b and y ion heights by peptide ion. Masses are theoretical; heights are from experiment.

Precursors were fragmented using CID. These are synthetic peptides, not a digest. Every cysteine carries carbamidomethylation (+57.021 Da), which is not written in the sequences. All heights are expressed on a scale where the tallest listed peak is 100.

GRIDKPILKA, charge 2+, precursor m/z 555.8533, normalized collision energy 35
214.130 1 b2
218.150 6 y2
271.189 1 y5^2
327.214 1 b3
331.234 4 y3
334.198 1 b6^2
390.740 1 b7^2
442.241 17 b4
444.318 1 y4
447.282 13 b8^2
449.292 1 y8^2
511.329 100 b9^2
527.343 2 y9^2
541.371 6 y5
570.336 7 b5
667.389 1 b6
669.466 8 y6
780.473 14 b7
784.493 1 y7
893.557 21 b8
897.577 1 y8

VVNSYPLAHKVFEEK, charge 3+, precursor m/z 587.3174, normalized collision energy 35
199.144 5 b2
203.103 1 y3^2
276.155 2 y2
313.187 1 b3
326.171 1 y5^2
390.219 1 y6^2
400.219 1 b4
405.198 1 y3
458.748 1 y7^2
491.261 1 b9^2
494.267 3 y8^2
552.266 1 y4
563.282 1 b5
599.335 8 y10^2
604.843 1 b11^2
651.335 1 y5
660.335 1 b6
678.377 1 b12^2
680.867 6 y11^2
724.383 10 y12^2
742.898 3 b13^2
773.419 4 b7
779.430 1 y6
781.404 100 y13^2
807.420 1 b14^2
830.938 5 y14^2
844.456 1 b8
916.489 1 y7
981.515 1 b9
987.526 1 y8
1197.663 1 y10
1360.726 1 y11

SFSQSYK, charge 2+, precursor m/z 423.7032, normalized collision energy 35
147.113 4 y1
235.108 27 b2
263.137 1 y4^2
306.653 1 y5^2
310.176 10 y2
322.140 2 b3
380.187 6 y6^2
397.208 6 y3
450.198 1 b4
525.267 5 y4
537.230 2 b5
612.299 100 y5
700.294 4 b6
759.367 1 y6

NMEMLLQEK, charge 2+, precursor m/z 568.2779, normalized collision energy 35
246.091 31 b2
259.153 2 y4^2
276.155 6 y2
375.133 24 b3
381.215 1 y6^2
404.214 27 y3
445.736 1 y7^2
506.174 14 b4
511.256 13 y8^2
517.298 37 y4
619.258 19 b5
630.382 30 y5
732.342 21 b6
761.423 52 y6
860.400 8 b7
890.465 100 y7
989.443 5 b8
1021.506 1 y8

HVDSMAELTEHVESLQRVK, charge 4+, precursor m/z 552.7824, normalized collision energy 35
215.147 2 y5^3
220.100 1 b4^2
237.135 6 b2
244.157 1 y6^3
246.181 2 y2
265.674 1 y4^2
285.621 2 b5^2
320.194 1 y8^3
321.139 6 b6^2
322.216 1 y5^2
352.162 3 b3
365.732 10 y6^2
365.880 10 y9^3
385.661 6 b7^2
402.282 4 y3
408.895 2 y10^3
417.521 3 b11^3
430.253 3 y7^2
439.194 13 b4
442.203 12 b8^2
442.577 12 y11^3
450.543 1 b12^3
480.272 42 y12^3
492.726 5 b9^2
493.558 2 b13^3
522.568 6 b14^3
523.286 5 y13^3
530.341 15 y4
546.965 61 y14^3
548.317 2 y9^2
557.248 1 b10^2
560.263 2 b15^3
570.234 26 b5
590.645 3 y15^3
612.838 31 y10^2
619.656 2 y16^3
625.777 4 b11^2
641.271 39 b6
643.425 3 y5
654.983 18 b17^3
657.998 18 y17^3
663.362 84 y11^2
675.311 7 b12^2
688.006 14 b18^3
691.021 7 y18^3
719.904 100 y12^2
730.457 6 y6
739.833 11 b13^2
770.314 46 b7
783.349 6 b14^2
784.426 59 y13^2
819.944 41 y14^2
839.891 1 b15^2
859.500 5 y7
883.398 4 b8
885.464 3 y15^2
928.980 3 y16^2
958.568 2 y8
981.971 1 b17^2
984.445 1 b9
986.494 1 y17^2
1095.627 1 y9
1113.488 1 b10
1224.670 1 y10

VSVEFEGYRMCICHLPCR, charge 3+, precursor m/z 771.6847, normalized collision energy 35
273.147 1 y4^2
286.176 3 b3
335.150 1 y2
341.676 12 y5^2
415.219 9 b4
432.202 33 y3
478.234 6 y7^2
534.261 3 b9^2
545.286 23 y4
558.249 6 y8^2
562.287 5 b5
623.769 10 y9^2
682.345 35 y5
691.330 3 b6
701.820 18 y10^2
736.339 22 b12^2
783.351 8 y11^2
811.862 48 y12^2
816.354 2 b13^2
842.376 11 y6
876.383 59 y13^2
884.884 15 b14^2
911.415 12 b8
941.426 48 b15^2
949.918 55 y14^2
955.460 9 y7
1014.439 100 y15^2
1063.973 69 y16^2
1067.516 5 b9
1069.968 4 b17^2
1115.491 3 y8
1246.531 8 y9
1358.587 1 b11
1402.632 1 y10
1631.702 1 b13

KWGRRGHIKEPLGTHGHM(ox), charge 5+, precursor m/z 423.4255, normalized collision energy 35
166.053 9 y1
176.773 1 b4^3
200.085 1 y5^3
219.092 1 y6^3
228.807 1 b5^3
249.100 5 y4^2
256.787 1 y7^3
289.138 12 y8^3
299.624 2 y5^2
303.112 2 y2
315.182 1 b2
328.134 12 y6^2
331.195 2 b8^3
332.152 1 y9^3
360.134 11 y3
371.217 1 b6^2
373.893 10 b9^3
374.850 13 y10^3
384.677 9 y7^2
416.907 100 b10^3
433.203 20 y8^2
439.746 8 b7^2
449.258 2 b11^3
458.231 2 y12^3
486.953 6 b12^3
496.288 8 b8^2
497.193 29 y4
497.724 9 y9^2
505.960 3 b13^3
528.304 3 b4
529.272 1 y14^3
539.643 4 b14^3
560.336 14 b9^2
561.772 4 y10^2
600.313 1 y16^3
604.336 7 b16^3
618.314 1 y11^2
624.857 8 b10^2
650.022 1 b17^3
655.262 4 y6
662.339 1 y17^3
673.384 1 b11^2
684.405 1 b5
686.843 1 y12^2
715.354 1 y13^2
729.926 1 b12^2
768.346 1 y7
793.404 1 y14^2
865.398 1 y8
974.530 1 b17^2
994.441 1 y9

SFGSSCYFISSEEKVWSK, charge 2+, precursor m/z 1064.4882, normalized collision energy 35
379.161 2 b4
420.224 27 y3
466.193 2 b5
519.293 15 y4
540.272 3 y9^2
596.814 1 y10^2
626.224 3 b6
647.388 22 y5
670.348 1 y11^2
751.880 2 y12^2
776.430 17 y6
789.287 8 b7
805.346 2 b14^2
831.895 12 y13^2
854.880 10 b15^2
875.411 21 y14^2
905.473 19 y7
936.356 11 b8
947.438 55 y16^2
947.919 55 b16^2
991.435 15 b17^2
992.505 47 y8
1049.440 21 b9
1079.537 100 y9
1136.472 5 b10
1192.621 64 y10
1339.689 66 y11
1352.546 6 b12
1481.589 9 b13
1502.753 37 y12
1609.684 10 b14
1662.783 13 y13
1708.752 64 b15
1749.815 7 y14
1836.847 1 y15
1894.832 28 b16
1981.864 7 b17

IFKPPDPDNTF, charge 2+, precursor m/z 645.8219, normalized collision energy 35
261.160 18 b2
267.134 3 y2
292.184 1 b5^2
381.177 1 y3
389.255 11 b3
398.224 1 b7^2
455.737 1 b8^2
486.307 1 b4
496.204 1 y4
512.759 1 b9^2
515.746 3 y9^2
563.282 18 b10^2
583.360 1 b5
589.280 10 y10^2
593.257 41 y5
698.387 44 b6
708.284 1 y6
795.440 1 b7
805.336 3 y7
902.389 100 y8
910.467 5 b8
1024.510 6 b9
1030.484 69 y9
1125.557 2 b10
1177.552 7 y10

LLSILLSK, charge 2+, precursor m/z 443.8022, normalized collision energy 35
147.113 1 y1
227.175 27 b2
234.145 2 y2
287.202 1 y5^2
314.207 2 b3
330.718 1 y6^2
347.229 2 y3
387.260 1 y7^2
427.292 1 b4
460.313 4 y4
540.376 1 b5
573.397 4 y5
653.460 2 b6
660.429 100 y6
740.492 1 b7
773.513 3 y7

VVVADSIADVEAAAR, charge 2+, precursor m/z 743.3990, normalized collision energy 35
246.156 5 y2
298.213 5 b3
317.193 6 y3
366.188 1 y7^2
369.250 5 b4
388.230 14 y4
458.248 1 y9^2
484.277 7 b5
517.273 26 y5
559.278 1 y11^2
571.309 7 b6
594.796 1 y12^2
616.341 11 y6
644.331 25 y13^2
684.393 22 b7
693.865 1 y14^2
731.368 33 y7
755.430 7 b8
802.405 100 y8
870.457 8 b9
915.489 18 y9
969.525 13 b10
1002.521 19 y10
1098.568 10 b11
1117.548 20 y11
1169.605 7 b12
1188.585 18 y12
1240.642 9 b13
1287.654 10 y13
1311.679 5 b14
1386.722 1 y14